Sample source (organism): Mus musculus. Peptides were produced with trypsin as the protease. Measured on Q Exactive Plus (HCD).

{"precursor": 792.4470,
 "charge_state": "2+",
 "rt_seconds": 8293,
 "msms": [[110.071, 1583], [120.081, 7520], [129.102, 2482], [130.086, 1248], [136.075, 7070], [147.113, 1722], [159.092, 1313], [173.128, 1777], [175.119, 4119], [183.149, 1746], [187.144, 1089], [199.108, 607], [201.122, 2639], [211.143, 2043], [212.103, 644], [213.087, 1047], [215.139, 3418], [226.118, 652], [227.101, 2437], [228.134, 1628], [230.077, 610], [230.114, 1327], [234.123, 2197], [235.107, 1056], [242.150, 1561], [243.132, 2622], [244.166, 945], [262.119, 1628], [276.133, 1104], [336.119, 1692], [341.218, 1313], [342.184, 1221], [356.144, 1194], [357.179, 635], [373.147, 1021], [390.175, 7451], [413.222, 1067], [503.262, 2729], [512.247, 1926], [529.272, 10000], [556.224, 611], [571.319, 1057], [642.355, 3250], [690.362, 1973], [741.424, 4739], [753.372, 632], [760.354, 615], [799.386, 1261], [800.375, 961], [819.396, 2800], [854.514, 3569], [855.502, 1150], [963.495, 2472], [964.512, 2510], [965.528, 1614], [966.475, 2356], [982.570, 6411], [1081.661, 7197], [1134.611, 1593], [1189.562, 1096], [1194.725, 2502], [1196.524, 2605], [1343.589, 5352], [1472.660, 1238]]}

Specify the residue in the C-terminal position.
Arginine [R].

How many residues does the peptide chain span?
A total of 13 residues.

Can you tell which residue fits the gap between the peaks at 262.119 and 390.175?
The peaks are 128.056 apart, matching glutamine (Q) with residue mass 128.059.

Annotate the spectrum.
175.119 y1 +R
529.272 y4 +PQE
642.355 y5 +I
741.424 y6 +V
854.514 y7 +L
982.570 y8 +Q
1194.725 y10 +IV
262.119 b2 +NF
390.175 b3 +Q
503.262 b4 +I
512.247 y4-NH3
965.528 y8-NH3
373.147 b3-NH3
234.123 a2
183.149 internal-IP-CO
211.143 internal-IP
226.118 internal-PQ
228.134 internal-VQ
242.150 internal-QI
276.133 internal-FQ
341.218 internal-QIV
120.081 imm. F

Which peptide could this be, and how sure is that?
NFQIVQLVIPQER
Confidence: very high, 99%
Likely interfering peptide: IEFDDFEEC[Carbamidomethyl]LLR (2+, m/z 793.36): b2 243.132, y5 690.362, y7 966.475, y9 1196.524, y10 1343.589